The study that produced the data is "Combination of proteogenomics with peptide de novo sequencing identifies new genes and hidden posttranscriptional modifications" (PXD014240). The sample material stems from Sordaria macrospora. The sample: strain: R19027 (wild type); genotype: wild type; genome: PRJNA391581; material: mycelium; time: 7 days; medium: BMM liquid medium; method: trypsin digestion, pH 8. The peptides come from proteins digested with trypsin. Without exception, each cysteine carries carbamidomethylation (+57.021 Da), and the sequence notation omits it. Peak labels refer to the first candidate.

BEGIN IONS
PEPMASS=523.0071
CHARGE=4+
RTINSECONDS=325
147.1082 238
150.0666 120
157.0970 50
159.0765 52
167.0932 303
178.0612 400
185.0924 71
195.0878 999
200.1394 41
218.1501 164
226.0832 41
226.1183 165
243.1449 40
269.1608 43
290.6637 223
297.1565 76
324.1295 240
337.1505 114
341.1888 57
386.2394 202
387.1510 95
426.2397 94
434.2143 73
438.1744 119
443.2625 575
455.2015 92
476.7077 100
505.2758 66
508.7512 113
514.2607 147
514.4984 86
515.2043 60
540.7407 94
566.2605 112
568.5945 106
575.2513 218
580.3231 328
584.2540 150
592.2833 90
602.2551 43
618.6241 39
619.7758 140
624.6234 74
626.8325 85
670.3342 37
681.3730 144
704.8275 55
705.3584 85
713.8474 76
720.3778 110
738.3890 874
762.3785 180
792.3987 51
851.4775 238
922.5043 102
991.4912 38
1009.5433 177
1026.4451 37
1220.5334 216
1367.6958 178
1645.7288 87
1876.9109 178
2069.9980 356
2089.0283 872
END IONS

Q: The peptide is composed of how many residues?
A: 22 residues long.

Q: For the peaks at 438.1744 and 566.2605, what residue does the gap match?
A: Here the gap is 128.0861, a match for lysine (K) with its residue mass of 128.0950.

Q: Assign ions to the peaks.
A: 195.0878 = b(2)+ | 738.3890 = y(8)+ | 443.2625 = y(5)+ | 580.3231 = y(6)+ | 167.0932 = a(2)+ | 324.1295 = b(3)+ | 851.4775 = y(9)+ | 290.6637 = y(6)++ | 575.2513 = b(12)-H2O++ | 1220.5334 = b(13)-H2O+ | 386.2394 = y(4)+ | 762.3785 = y(17)++ | 1876.9109 = y(20)-H2O+ | 1009.5433 = y(11)+ | 226.1183 = internal GPA | 218.1501 = y(2)+ | 584.2540 = b(12)++ | 681.3730 = y(7)+ | 619.7758 = b(13)++ | 438.1744 = b(4)+ | 337.1505 = b(10)+++ | 508.7512 = y(21)++++ | 566.2605 = b(5)+ | 720.3778 = y(8)-H2O+ | 568.5945 = b(18)+++ | 922.5043 = y(10)+ | 476.7077 = b(9)++ | 387.1510 = internal PSSD | 540.7407 = b(11)++ | 426.2397 = y(9)++ | 297.1565 = internal GPAA | 713.8474 = y(16)++ | 624.6234 = b(20)+++ | 185.0924 = internal PS | 505.2758 = y(11)++ | 341.1888 = y(7)++ | 704.8275 = b(15)++ | 159.0765 = internal AS | 157.0970 = internal PS-CO | 200.1394 = y(2)-H2O+ | 243.1449 = internal NK | 670.3342 = y(15)++

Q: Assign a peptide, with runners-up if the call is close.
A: GHENKPSSDGASALGTHGPAAK
Confidence in the match: confident, 99%